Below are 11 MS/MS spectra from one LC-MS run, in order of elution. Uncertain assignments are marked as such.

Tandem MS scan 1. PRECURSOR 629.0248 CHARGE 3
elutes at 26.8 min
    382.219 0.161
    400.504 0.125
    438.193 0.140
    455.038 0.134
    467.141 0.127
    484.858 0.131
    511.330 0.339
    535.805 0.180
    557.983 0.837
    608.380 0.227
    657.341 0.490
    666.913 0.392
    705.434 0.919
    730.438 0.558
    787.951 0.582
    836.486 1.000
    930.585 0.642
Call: AAAPDGATATKPKPPPIGPK
ID confidence: very likely
Molecular formula: C85H141N23O25
Termini: one end was not made by the enzyme
Peaks accounted for:
    382.219 0.161 "unassigned"
    400.504 0.125 "unassigned"
    438.193 0.140 "unassigned"
    455.038 0.134 "unassigned"
    467.141 0.127 "unassigned"
    484.858 0.131 "unassigned"
    511.330 0.339 "y5"
    535.805 0.180 "unassigned"
    557.983 0.837 "unassigned"
    608.380 0.227 "y6"
    657.341 0.490 "unassigned"
    666.913 0.392 "unassigned"
    705.434 0.919 "y7"
    730.438 0.558 "y15(2+)"
    787.951 0.582 "y16(2+)"
    836.486 1.000 "y17(2+)"
    930.585 0.642 "y9"

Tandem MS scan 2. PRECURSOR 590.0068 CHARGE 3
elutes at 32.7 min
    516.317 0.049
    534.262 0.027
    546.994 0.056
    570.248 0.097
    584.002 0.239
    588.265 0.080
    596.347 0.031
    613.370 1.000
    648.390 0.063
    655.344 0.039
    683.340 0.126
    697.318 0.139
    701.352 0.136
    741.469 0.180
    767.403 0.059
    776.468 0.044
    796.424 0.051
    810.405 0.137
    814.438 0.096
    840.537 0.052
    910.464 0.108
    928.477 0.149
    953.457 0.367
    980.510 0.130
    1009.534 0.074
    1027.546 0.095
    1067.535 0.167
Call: ESAK(+57.02)DIINVKPLIDR
ID confidence: likely
Peaks accounted for:
    516.317 0.049 "y4"
    534.262 0.027 "unassigned"
    546.994 0.056 "y14(3+)"
    570.248 0.097 "unassigned"
    584.002 0.239 "precursor-H2O(3+)"
    588.265 0.080 "b5"
    596.347 0.031 "y5-NH3"
    613.370 1.000 "y5"
    648.390 0.063 "y11(2+)"
    655.344 0.039 "unassigned"
    683.340 0.126 "b6-H2O"
    697.318 0.139 "unassigned"
    701.352 0.136 "b6"
    741.469 0.180 "y6"
    767.403 0.059 "unassigned"
    776.468 0.044 "y13(2+)"
    796.424 0.051 "b7-H2O"
    810.405 0.137 "unassigned"
    814.438 0.096 "b7"
    840.537 0.052 "y7"
    910.464 0.108 "b8-H2O"
    928.477 0.149 "b8"
    953.457 0.367 "unassigned"
    980.510 0.130 "unassigned"
    1009.534 0.074 "b9-H2O"
    1027.546 0.095 "b9"
    1067.535 0.167 "unassigned"

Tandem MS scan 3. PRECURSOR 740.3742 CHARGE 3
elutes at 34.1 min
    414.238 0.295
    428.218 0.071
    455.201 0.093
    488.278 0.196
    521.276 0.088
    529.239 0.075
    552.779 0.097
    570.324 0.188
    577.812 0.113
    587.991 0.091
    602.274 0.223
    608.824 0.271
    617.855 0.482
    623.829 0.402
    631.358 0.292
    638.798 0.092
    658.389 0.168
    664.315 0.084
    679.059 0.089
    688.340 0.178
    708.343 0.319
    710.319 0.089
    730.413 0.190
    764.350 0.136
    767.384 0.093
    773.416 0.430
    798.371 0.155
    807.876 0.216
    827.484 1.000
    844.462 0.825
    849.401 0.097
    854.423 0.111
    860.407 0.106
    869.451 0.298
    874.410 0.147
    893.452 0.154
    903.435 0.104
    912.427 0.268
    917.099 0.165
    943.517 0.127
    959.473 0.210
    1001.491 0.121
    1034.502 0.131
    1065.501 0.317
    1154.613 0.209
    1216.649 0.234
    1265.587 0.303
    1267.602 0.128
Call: STLSM(+15.99)QK(+57.02)TDPNVADAVAELR
ID confidence: long shot
Peaks accounted for:
    414.238 0.295 "unassigned"
    428.218 0.071 "unassigned"
    455.201 0.093 "unassigned"
    488.278 0.196 "y4"
    521.276 0.088 "unassigned"
    529.239 0.075 "unassigned"
    552.779 0.097 "unassigned"
    570.324 0.188 "y5-NH3"
    577.812 0.113 "y11(2+)"
    587.991 0.091 "unassigned"
    602.274 0.223 "unassigned"
    608.824 0.271 "unassigned"
    617.855 0.482 "unassigned"
    623.829 0.402 "unassigned"
    631.358 0.292 "unassigned"
    638.798 0.092 "b11(2+)"
    658.389 0.168 "y6"
    664.315 0.084 "unassigned"
    679.059 0.089 "unassigned"
    688.340 0.178 "b12(2+)"
    708.343 0.319 "unassigned"
    710.319 0.089 "unassigned"
    730.413 0.190 "unassigned"
    764.350 0.136 "unassigned"
    767.384 0.093 "unassigned"
    773.416 0.430 "y7"
    798.371 0.155 "unassigned"
    807.876 0.216 "b15-H2O(2+)"
    827.484 1.000 "unassigned"
    844.462 0.825 "y8"
    849.401 0.097 "b7"
    854.423 0.111 "unassigned"
    860.407 0.106 "unassigned"
    869.451 0.298 "unassigned"
    874.410 0.147 "unassigned"
    893.452 0.154 "unassigned"
    903.435 0.104 "unassigned"
    912.427 0.268 "unassigned"
    917.099 0.165 "unassigned"
    943.517 0.127 "y9"
    959.473 0.210 "y17(2+)"
    1001.491 0.121 "b9-CH4SO"
    1034.502 0.131 "unassigned"
    1065.501 0.317 "b9"
    1154.613 0.209 "y11"
    1216.649 0.234 "unassigned"
    1265.587 0.303 "unassigned"
    1267.602 0.128 "unassigned"

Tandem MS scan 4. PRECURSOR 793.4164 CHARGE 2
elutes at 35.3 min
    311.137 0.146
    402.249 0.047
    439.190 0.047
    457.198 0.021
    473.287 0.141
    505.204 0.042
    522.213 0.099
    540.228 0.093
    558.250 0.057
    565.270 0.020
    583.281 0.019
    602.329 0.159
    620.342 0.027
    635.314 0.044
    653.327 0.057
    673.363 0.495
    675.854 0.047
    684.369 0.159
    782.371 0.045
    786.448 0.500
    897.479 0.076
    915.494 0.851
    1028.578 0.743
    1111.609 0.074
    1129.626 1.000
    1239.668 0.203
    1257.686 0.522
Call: EAQQTLEIAEANLR
ID confidence: near certain
Molecular formula: C66H112N20O25
Species: Arabidopsis thaliana
Termini: one end was not made by the enzyme
Peaks accounted for:
    311.137 0.146 "b3-H2O"
    402.249 0.047 "y3"
    439.190 0.047 "b4-H2O"
    457.198 0.021 "b4"
    473.287 0.141 "y4"
    505.204 0.042 "unassigned"
    522.213 0.099 "unassigned"
    540.228 0.093 "unassigned"
    558.250 0.057 "b5"
    565.270 0.020 "unassigned"
    583.281 0.019 "unassigned"
    602.329 0.159 "y5"
    620.342 0.027 "y11-H2O(2+)"
    635.314 0.044 "unassigned"
    653.327 0.057 "b6-H2O"
    673.363 0.495 "y6"
    675.854 0.047 "unassigned"
    684.369 0.159 "y12-H2O(2+)"
    782.371 0.045 "b7-H2O"
    786.448 0.500 "y7"
    897.479 0.076 "y8-H2O"
    915.494 0.851 "y8"
    1028.578 0.743 "y9"
    1111.609 0.074 "y10-H2O"
    1129.626 1.000 "y10"
    1239.668 0.203 "y11-H2O"
    1257.686 0.522 "y11"

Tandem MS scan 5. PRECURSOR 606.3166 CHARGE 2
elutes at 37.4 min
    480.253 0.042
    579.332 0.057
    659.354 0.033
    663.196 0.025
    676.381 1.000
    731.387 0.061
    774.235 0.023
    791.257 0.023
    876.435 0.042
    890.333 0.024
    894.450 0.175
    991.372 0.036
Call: unassigned

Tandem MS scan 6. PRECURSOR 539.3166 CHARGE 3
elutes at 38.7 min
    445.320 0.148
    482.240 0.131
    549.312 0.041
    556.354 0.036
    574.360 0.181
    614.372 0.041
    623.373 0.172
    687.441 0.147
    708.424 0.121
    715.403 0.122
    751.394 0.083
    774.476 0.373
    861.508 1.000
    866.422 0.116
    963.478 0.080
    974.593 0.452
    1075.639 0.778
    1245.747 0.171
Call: AEGLGLTLSSLEK(+57.02)LK
ID confidence: likely
Other possibilities: AEGLGLTLSSLEKLK(+57.02) (long shot)
Same sequence; the site is what is uncertain.
Peaks accounted for for the leading candidate:
    445.320 0.148 "y3"
    482.240 0.131 "unassigned"
    549.312 0.041 "unassigned"
    556.354 0.036 "y4-H2O"
    574.360 0.181 "y4"
    614.372 0.041 "y11-H2O(2+)"
    623.373 0.172 "y11(2+)"
    687.441 0.147 "y5"
    708.424 0.121 "y13(2+)"
    715.403 0.122 "unassigned"
    751.394 0.083 "unassigned"
    774.476 0.373 "y6"
    861.508 1.000 "y7"
    866.422 0.116 "unassigned"
    963.478 0.080 "unassigned"
    974.593 0.452 "y8"
    1075.639 0.778 "y9"
    1245.747 0.171 "y11"

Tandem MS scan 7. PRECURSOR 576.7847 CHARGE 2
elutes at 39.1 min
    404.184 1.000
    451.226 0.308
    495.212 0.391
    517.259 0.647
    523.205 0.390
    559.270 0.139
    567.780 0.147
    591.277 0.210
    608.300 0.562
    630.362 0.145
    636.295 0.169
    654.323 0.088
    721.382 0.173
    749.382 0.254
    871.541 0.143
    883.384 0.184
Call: GVLNDLLDNR plus an aluminium ion in place of three protons (+23.958 Da), site not determined
ID confidence: long shot
Peaks accounted for:
    404.184 1.000 "y3"
    451.226 0.308 "unassigned"
    495.212 0.391 "a5"
    517.259 0.647 "unassigned"
    523.205 0.390 "b5"
    559.270 0.139 "unassigned"
    567.780 0.147 "precursor-H2O(2+)"
    591.277 0.210 "unassigned"
    608.300 0.562 "a6"
    630.362 0.145 "y5"
    636.295 0.169 "b6"
    654.323 0.088 "unassigned"
    721.382 0.173 "a7"
    749.382 0.254 "b7"
    871.541 0.143 "unassigned"
    883.384 0.184 "y7"

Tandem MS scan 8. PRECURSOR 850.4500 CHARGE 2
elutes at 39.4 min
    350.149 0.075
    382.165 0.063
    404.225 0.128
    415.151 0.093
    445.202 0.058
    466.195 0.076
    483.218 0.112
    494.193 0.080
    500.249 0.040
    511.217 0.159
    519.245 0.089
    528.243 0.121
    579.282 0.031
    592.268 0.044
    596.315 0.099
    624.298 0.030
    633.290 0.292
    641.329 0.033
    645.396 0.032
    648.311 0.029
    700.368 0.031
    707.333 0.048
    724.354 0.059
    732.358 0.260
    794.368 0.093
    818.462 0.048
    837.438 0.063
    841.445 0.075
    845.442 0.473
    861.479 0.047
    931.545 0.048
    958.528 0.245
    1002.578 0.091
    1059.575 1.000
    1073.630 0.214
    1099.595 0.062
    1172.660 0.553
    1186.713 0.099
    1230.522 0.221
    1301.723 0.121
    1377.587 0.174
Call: IGNNEITILVNDAE(+57.02)K
ID confidence: toss-up
Other possibilities: IGNNEITILVNDAEK(+57.02) (long shot)
Same sequence; the site is what is uncertain.
Peaks accounted for for the leading candidate:
    350.149 0.075 "unassigned"
    382.165 0.063 "unassigned"
    404.225 0.128 "unassigned"
    415.151 0.093 "unassigned"
    445.202 0.058 "unassigned"
    466.195 0.076 "unassigned"
    483.218 0.112 "unassigned"
    494.193 0.080 "unassigned"
    500.249 0.040 "a5"
    511.217 0.159 "b5-NH3"
    519.245 0.089 "y4"
    528.243 0.121 "b5"
    579.282 0.031 "unassigned"
    592.268 0.044 "unassigned"
    596.315 0.099 "unassigned"
    624.298 0.030 "b6-NH3"
    633.290 0.292 "y5"
    641.329 0.033 "b6"
    645.396 0.032 "unassigned"
    648.311 0.029 "unassigned"
    700.368 0.031 "unassigned"
    707.333 0.048 "unassigned"
    724.354 0.059 "unassigned"
    732.358 0.260 "y6"
    794.368 0.093 "unassigned"
    818.462 0.048 "unassigned"
    837.438 0.063 "unassigned"
    841.445 0.075 "precursor-H2O(2+)"
    845.442 0.473 "y7"
    861.479 0.047 "unassigned"
    931.545 0.048 "unassigned"
    958.528 0.245 "y8"
    1002.578 0.091 "unassigned"
    1059.575 1.000 "y9"
    1073.630 0.214 "unassigned"
    1099.595 0.062 "unassigned"
    1172.660 0.553 "y10"
    1186.713 0.099 "unassigned"
    1230.522 0.221 "unassigned"
    1301.723 0.121 "unassigned"
    1377.587 0.174 "unassigned"

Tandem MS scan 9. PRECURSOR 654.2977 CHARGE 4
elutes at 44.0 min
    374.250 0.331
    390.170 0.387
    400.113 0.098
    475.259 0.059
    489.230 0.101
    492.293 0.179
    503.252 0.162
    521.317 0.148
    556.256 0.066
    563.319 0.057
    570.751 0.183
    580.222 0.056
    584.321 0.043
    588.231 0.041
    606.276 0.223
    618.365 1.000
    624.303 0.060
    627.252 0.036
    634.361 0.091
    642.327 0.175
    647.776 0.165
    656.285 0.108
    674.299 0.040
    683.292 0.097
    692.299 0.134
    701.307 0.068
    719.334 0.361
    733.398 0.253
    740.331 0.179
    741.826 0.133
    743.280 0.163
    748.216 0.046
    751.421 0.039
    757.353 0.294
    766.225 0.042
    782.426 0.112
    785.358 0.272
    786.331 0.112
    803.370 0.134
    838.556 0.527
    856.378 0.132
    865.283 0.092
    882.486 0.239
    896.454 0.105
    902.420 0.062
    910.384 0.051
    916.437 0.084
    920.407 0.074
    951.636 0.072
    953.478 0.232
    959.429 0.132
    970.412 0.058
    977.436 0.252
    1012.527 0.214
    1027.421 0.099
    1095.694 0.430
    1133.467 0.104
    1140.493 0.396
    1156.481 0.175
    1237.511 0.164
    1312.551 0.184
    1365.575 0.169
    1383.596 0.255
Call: SEIPEYLNGEVAGDYGYDPFGLGK with an aluminium ion in place of three protons (+23.958 Da) (unlocalised)
ID confidence: toss-up
Peaks accounted for:
    374.250 0.331 "unassigned"
    390.170 0.387 "internal-PEY"
    400.113 0.098 "internal-YD(+23.96)P"
    475.259 0.059 "unassigned"
    489.230 0.101 "y9(2+)"
    492.293 0.179 "unassigned"
    503.252 0.162 "internal-IPEY"
    521.317 0.148 "y5"
    556.256 0.066 "b5"
    563.319 0.057 "unassigned"
    570.751 0.183 "y10(2+)"
    580.222 0.056 "unassigned"
    584.321 0.043 "unassigned"
    588.231 0.041 "unassigned"
    606.276 0.223 "unassigned"
    618.365 1.000 "y6"
    624.303 0.060 "unassigned"
    627.252 0.036 "unassigned"
    634.361 0.091 "unassigned"
    642.327 0.175 "unassigned"
    647.776 0.165 "y12-H2O(2+)"
    656.285 0.108 "unassigned"
    674.299 0.040 "unassigned"
    683.292 0.097 "y13-H2O(2+)"
    692.299 0.134 "y13(2+)"
    701.307 0.068 "b6-H2O"
    719.334 0.361 "b6"
    733.398 0.253 "unassigned"
    740.331 0.179 "y7-NH3"
    741.826 0.133 "y14(2+)"
    743.280 0.163 "unassigned"
    748.216 0.046 "unassigned"
    751.421 0.039 "unassigned"
    757.353 0.294 "y7"
    766.225 0.042 "unassigned"
    782.426 0.112 "unassigned"
    785.358 0.272 "unassigned"
    786.331 0.112 "unassigned"
    803.370 0.134 "unassigned"
    838.556 0.527 "unassigned"
    856.378 0.132 "unassigned"
    865.283 0.092 "unassigned"
    882.486 0.239 "unassigned"
    896.454 0.105 "unassigned"
    902.420 0.062 "y8-H2O"
    910.384 0.051 "unassigned"
    916.437 0.084 "unassigned"
    920.407 0.074 "y8"
    951.636 0.072 "unassigned"
    953.478 0.232 "unassigned"
    959.429 0.132 "y9-H2O"
    970.412 0.058 "unassigned"
    977.436 0.252 "y9"
    1012.527 0.214 "unassigned"
    1027.421 0.099 "unassigned"
    1095.694 0.430 "unassigned"
    1133.467 0.104 "unassigned"
    1140.493 0.396 "y10"
    1156.481 0.175 "unassigned"
    1237.511 0.164 "y11-H2O"
    1312.551 0.184 "y12"
    1365.575 0.169 "y13-H2O"
    1383.596 0.255 "y13"

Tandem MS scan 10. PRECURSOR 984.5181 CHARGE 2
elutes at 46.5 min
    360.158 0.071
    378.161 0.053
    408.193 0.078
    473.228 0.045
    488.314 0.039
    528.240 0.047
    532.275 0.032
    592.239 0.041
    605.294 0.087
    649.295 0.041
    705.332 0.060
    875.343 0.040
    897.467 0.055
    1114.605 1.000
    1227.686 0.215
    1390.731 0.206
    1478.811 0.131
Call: unknown

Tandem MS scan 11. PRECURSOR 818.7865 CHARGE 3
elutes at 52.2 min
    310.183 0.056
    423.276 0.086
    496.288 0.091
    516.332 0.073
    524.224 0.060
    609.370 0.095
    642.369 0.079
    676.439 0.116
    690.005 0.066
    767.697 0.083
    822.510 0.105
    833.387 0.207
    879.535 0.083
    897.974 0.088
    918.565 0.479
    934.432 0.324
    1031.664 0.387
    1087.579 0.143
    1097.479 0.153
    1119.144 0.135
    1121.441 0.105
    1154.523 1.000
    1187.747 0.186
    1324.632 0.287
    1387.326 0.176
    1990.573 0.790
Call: LPLVPGVLELVGIGYTGW(+31.99)FTYK
ID confidence: long shot
Peaks accounted for:
    310.183 0.056 "y2"
    423.276 0.086 "unassigned"
    496.288 0.091 "unassigned"
    516.332 0.073 "unassigned"
    524.224 0.060 "unassigned"
    609.370 0.095 "unassigned"
    642.369 0.079 "unassigned"
    676.439 0.116 "b7"
    690.005 0.066 "unassigned"
    767.697 0.083 "unassigned"
    822.510 0.105 "unassigned"
    833.387 0.207 "y6"
    879.535 0.083 "unassigned"
    897.974 0.088 "unassigned"
    918.565 0.479 "b9"
    934.432 0.324 "y7"
    1031.664 0.387 "b10"
    1087.579 0.143 "unassigned"
    1097.479 0.153 "y8"
    1119.144 0.135 "unassigned"
    1121.441 0.105 "unassigned"
    1154.523 1.000 "y9"
    1187.747 0.186 "b12"
    1324.632 0.287 "y11"
    1387.326 0.176 "unassigned"
    1990.573 0.790 "unassigned"

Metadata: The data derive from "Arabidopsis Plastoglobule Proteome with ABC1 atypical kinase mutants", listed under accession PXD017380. Organism(s): Arabidopsis thaliana. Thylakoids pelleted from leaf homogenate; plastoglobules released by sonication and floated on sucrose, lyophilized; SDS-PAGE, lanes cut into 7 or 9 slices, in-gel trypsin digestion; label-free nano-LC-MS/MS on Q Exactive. The sample: strain: Col-0; time: 2.5 weeks growth; medium: soil, 16 hour photoperiod. The protein sample was treated with trypsin for digestion. What were the spectra measured on? Q Exactive.